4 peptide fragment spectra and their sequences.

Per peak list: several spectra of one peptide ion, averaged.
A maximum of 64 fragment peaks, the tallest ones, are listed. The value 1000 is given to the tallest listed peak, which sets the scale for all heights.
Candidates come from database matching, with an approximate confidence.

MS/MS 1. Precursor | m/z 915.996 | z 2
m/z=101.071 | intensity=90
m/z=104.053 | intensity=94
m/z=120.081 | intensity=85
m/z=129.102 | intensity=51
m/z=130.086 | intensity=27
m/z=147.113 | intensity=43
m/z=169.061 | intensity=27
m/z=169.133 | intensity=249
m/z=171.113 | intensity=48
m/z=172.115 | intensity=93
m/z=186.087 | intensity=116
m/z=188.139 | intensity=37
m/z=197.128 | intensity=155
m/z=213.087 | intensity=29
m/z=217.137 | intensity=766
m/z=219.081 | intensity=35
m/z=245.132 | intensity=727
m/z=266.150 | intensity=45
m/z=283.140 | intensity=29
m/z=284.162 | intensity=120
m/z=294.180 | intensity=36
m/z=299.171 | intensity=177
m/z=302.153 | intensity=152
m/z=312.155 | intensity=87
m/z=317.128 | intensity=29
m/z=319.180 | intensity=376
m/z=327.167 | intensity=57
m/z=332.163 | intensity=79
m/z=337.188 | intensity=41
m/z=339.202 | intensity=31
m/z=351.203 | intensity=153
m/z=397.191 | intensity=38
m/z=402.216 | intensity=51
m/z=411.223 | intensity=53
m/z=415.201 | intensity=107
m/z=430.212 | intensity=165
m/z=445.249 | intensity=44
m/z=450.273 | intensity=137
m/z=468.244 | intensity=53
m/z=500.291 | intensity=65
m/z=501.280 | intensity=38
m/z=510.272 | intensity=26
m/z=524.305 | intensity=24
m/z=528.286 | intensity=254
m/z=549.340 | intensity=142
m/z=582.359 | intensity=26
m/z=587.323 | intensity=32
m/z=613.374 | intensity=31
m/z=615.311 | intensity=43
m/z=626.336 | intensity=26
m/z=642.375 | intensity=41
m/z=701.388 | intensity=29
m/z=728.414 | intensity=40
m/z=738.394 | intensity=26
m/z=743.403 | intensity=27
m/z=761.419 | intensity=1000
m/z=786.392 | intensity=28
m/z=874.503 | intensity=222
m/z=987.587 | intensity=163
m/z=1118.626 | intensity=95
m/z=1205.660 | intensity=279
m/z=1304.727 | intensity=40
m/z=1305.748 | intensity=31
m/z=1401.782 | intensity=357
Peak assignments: 147.113 (y1 +K), 294.180 (y2 +F), 351.203 (y3 +G), 450.273 (y4 +V), 549.340 (y5 +V), 761.419 (y7 +PD), 874.503 (y8 +I), 987.587 (y9 +L), 1118.626 (y10 +M), 1205.660 (y11 +S), 1304.727 (y12 +V), 1401.782 (y13 +P), 701.388 (y13++), 245.132 (b2 +ML), 302.153 (b3 +G), 430.212 (b4 +Q), 626.336 (b6 +PV), 129.102 (y1-H2O), 130.086 (y1-NH3), 743.403 (y7-H2O), 217.137 (a2), 402.216 (a4), 169.133 (internal PV-CO), 171.113 (internal LG), 186.087 (internal GQ), 197.128 (internal PV), 213.087 (internal PD), 219.081 (internal SM), 266.150 (internal PVS-H2O), 283.140 (internal GQP), 284.162 (internal PVS), 299.171 (internal LGQ), 312.155 (internal PDV), 332.163 (internal SML), 411.223 (internal PDVV), 415.201 (internal PVSM), 445.249 (internal SMLI), 468.244 (internal PDVVG), 528.286 (internal PVSML), 615.311 (internal PDVVGF), 101.071 (Q immonium), 104.053 (M immonium), 120.081 (F immonium), 1305.748 (y12 isotope)
Proposed peptide: MLGQPVSMLIPDVVGFK
Conf.: 99%
Runners-up: none found
PTMs: none
Formula: C84H139N19O22S2
Calculated mass: 1829.9783 Da
Matched intensity: 86%
Protein: Aconitate hydratase A (acnA, P25516)
Protein's organism: Escherichia coli

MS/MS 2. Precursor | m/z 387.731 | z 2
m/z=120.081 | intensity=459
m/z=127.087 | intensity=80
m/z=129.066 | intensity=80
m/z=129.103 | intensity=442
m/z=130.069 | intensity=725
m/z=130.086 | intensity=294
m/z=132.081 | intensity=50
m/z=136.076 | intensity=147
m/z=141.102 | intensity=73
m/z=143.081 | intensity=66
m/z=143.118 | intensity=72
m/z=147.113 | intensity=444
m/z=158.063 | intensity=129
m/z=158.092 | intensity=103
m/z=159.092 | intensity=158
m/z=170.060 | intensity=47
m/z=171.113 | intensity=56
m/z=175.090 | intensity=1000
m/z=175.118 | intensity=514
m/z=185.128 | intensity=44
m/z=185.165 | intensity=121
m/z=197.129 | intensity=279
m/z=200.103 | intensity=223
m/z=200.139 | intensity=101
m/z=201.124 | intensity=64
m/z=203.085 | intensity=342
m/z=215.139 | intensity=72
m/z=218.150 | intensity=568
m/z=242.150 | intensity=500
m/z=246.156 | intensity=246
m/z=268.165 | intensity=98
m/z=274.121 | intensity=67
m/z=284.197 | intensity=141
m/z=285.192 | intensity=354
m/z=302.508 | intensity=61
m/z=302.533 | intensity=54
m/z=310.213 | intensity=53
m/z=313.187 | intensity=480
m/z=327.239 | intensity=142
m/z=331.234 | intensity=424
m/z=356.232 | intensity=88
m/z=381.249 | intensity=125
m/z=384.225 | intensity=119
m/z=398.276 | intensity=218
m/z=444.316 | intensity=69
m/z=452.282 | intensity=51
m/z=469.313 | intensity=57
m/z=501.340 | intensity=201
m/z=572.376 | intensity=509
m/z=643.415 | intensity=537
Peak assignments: 147.113 (y1 +K), 218.150 (y2 +A), 331.234 (y3 +L), 444.316 (y4 +L), 501.340 (y5 +G), 572.376 (y6 +A), 643.415 (y7 +A), 203.085 (b2 +MA), 274.121 (b3 +A), 129.103 (y1-H2O), 130.086 (y1-NH3), 200.139 (y2-H2O), 201.124 (y2-NH3), 175.090 (a2), 200.103 (internal AAG), 242.150 (internal AGL), 284.197 (internal GLL), 313.187 (internal AAGL)
Proposed peptide: MAAGLLAK
Conf.: 99%
Runners-up: none found
PTMs: none
Formula: C34H63N9O9S
Calculated mass: 773.4469 Da
Matched intensity: 56%
Protein: Aconitate hydratase A (acnA, P25516)
Protein's organism: Escherichia coli

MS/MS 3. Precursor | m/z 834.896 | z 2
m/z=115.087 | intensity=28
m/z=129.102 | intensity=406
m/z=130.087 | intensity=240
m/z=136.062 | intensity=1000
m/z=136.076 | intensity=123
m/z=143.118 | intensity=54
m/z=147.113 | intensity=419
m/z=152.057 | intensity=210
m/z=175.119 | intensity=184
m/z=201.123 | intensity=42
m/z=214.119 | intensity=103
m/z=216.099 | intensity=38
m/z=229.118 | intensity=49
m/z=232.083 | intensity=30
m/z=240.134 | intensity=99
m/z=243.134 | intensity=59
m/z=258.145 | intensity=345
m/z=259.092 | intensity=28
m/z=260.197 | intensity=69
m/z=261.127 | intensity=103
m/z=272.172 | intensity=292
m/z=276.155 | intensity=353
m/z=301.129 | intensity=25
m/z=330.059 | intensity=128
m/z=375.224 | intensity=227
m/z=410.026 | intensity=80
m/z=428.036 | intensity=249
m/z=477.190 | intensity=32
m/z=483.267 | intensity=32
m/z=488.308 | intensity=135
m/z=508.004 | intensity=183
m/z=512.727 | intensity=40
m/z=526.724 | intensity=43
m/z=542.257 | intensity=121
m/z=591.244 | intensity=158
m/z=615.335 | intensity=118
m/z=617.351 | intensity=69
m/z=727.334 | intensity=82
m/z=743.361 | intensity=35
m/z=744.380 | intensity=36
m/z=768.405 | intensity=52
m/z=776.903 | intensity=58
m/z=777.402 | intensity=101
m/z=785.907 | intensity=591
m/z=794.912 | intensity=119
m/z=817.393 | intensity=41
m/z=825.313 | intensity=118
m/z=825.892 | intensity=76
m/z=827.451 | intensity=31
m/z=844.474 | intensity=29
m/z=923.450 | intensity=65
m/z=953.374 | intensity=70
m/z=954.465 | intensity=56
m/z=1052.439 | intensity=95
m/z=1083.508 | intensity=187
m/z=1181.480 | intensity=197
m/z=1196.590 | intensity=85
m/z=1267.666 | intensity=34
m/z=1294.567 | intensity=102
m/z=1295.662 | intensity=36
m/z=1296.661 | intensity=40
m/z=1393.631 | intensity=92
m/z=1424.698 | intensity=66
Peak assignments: 147.113 (y1 +K), 276.155 (y2 +E), 375.224 (y3 +V), 488.308 (y4 +L), 617.351 (y5 +E), 844.474 (y7 +QV), 825.313 (b7), 953.374 (b8 +Q), 477.190 (b8++), 1052.439 (b9 +V), 526.724 (b9++), 1181.480 (b10 +E), 591.244 (b10++), 1294.567 (b11 +L), 1393.631 (b12 +V), 129.102 (y1-H2O), 130.087 (y1-NH3), 258.145 (y2-H2O), 827.451 (y7-NH3), 240.134 (b3-H3PO4), 483.267 (b5-H3PO4), 727.334 (b7-H3PO4), 954.465 (b9-H3PO4), 1083.508 (b10-H3PO4), 542.257 (b10-H3PO4++), 1196.590 (b11-H3PO4), 1295.662 (b12-H3PO4), 1424.698 (b13-H3PO4), 785.907 (precursor-H3PO4++), 825.892 (precursor-H2O++), 201.123 (internal VE-CO), 229.118 (internal VE), 243.134 (internal EL), 1296.661 (b12-H3PO4 isotope)
Proposed peptide: LS(ph)GRSEDQVELVEK
Conf.: 90%
Runners-up: LSGRS(ph)EDQVELVEK - 10%
PTMs: phosphorylation on S2
Formula: C66H114N19O29P
Calculated mass: 1667.7767 Da
Matched intensity: 57%
Protein: Aconitate hydratase A (acnA, P25516)
Protein's organism: Escherichia coli

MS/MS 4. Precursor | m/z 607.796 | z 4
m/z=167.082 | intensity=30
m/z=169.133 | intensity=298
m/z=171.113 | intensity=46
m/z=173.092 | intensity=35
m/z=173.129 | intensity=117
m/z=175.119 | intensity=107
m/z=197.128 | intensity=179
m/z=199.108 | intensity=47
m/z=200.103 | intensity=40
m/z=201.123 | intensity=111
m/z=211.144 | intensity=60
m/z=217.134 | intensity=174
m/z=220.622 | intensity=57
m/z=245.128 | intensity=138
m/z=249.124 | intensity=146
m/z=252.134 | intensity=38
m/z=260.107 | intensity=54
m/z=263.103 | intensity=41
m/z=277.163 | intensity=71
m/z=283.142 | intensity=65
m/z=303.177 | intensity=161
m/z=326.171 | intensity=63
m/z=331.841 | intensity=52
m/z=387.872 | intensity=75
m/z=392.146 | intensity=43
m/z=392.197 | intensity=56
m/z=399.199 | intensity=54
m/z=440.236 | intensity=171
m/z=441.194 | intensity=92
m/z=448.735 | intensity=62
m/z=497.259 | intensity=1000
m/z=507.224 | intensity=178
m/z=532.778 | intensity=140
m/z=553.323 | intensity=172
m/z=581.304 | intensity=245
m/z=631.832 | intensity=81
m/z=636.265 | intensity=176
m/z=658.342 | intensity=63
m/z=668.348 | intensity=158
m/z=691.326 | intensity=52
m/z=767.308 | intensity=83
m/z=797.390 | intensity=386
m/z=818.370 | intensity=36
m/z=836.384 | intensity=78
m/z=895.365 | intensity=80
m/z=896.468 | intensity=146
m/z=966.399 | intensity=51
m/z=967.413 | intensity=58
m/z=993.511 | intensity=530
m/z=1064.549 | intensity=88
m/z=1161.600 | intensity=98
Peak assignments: 175.119 (y1 +R), 303.177 (y3 +GA), 440.236 (y4 +H), 220.622 (y4++), 553.323 (y5 +I), 277.163 (y5++), 668.348 (y6 +D), 797.390 (y7 +E), 399.199 (y7++), 448.735 (y8++ +V), 993.511 (y9 +P), 497.259 (y9++), 331.841 (y9+++), 1064.549 (y10 +A), 532.778 (y10++), 1161.600 (y11 +P), 581.304 (y11++), 387.872 (y11+++), 631.832 (y12++ +T), 201.123 (b2 +LS), 836.384 (b7), 658.342 (y13-H2O++), 818.370 (b7-H2O), 173.129 (a2), 169.133 (internal PV-CO), 171.113 (internal TP-CO), 173.092 (internal AT), 197.128 (internal PV), 199.108 (internal TP), 200.103 (internal QA), 217.134 (internal PF-CO), 245.128 (internal PF), 260.107 (internal MQ), 263.103 (internal FD), 326.171 (internal PVE), 392.146 (internal FDE), 392.197 (internal PFF), 441.194 (internal PVED), 507.224 (internal PFFD), 636.265 (internal PFFDE), 767.308 (internal PFFDEM)
Proposed peptide: LSPFFDEMQATPAPVEDIHGAR
Conf.: 99%
Runners-up: none found
PTMs: none
Formula: C108H162N28O34S
Calculated mass: 2427.1529 Da
Matched intensity: 89%
Protein: Aconitate hydratase A (acnA, P25516)
Protein's organism: Escherichia coli

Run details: Sample organism: Escherichia coli. MS/MS fragmentation: HCD.